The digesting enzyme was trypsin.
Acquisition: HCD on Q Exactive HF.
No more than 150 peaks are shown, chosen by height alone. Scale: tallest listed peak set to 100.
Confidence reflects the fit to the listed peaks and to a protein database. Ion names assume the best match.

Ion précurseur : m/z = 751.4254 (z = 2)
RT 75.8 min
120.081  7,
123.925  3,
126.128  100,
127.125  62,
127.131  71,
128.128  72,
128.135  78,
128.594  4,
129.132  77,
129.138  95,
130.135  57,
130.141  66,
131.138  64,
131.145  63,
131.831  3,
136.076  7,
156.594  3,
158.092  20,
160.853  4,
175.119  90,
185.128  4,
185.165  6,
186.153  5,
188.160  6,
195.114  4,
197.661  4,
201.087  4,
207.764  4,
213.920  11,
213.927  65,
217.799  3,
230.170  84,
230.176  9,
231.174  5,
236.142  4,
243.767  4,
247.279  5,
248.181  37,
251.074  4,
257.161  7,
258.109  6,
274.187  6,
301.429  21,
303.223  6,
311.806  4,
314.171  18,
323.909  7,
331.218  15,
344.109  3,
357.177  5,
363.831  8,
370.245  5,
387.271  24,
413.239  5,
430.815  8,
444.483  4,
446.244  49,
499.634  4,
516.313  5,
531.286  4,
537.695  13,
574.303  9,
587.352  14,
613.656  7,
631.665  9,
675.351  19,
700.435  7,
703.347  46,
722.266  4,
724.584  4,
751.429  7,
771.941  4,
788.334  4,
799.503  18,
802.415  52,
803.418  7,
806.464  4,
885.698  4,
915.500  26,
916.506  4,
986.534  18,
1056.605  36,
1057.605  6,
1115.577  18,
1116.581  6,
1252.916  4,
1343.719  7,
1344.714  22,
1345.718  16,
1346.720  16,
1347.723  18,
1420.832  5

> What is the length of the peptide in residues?
11 residues in total.

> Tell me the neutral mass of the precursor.
1500.836 Da; that is (m/z − 1.00728) times 2.

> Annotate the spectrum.
175.12 y1, 274.19 y2, 387.27 y3, 516.31 y4, 587.35 y5, 700.44 y6, 799.50 y7, 1056.61 y9, 331.22 b1, 446.24 b2, 574.30 b3, 703.35 b4, 802.42 b5, 915.50 b6, 986.53 b7, 1115.58 b8, 158.09 y1-NH3, 257.16 y2-NH3, 370.25 y3-NH3, 303.22 a1, 675.35 a4, 751.43 p²⁺, 185.13 int LA, 201.09 int AE, 258.11 int QE, 314.17 int LAE, 357.18 int QEV, 413.24 int EVLA, 230.17 intact tag, 126.13 reporter ion, 127.13 reporter ion, 127.13 reporter ion, 128.13 reporter ion, 128.14 reporter ion, 129.13 reporter ion, 129.14 reporter ion, 130.14 reporter ion, 130.14 reporter ion, 131.14 reporter ion, 131.15 reporter ion, 231.17 intact tag M+1, 803.42 b5 M+1, 916.51 b6 M+1, 1057.61 y9 M+1, 1116.58 b8 M+1

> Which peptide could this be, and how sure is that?
- (tmt)-TDQEVLAELVR	0.99

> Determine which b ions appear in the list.
b1, b2, b3, b4, b5, b6, b7 and b8.

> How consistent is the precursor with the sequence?
Calculated m/z: 751.4248; error: +0.8 ppm.

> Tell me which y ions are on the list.
y1, y2, y3, y4, y5, y6, y7 and y9.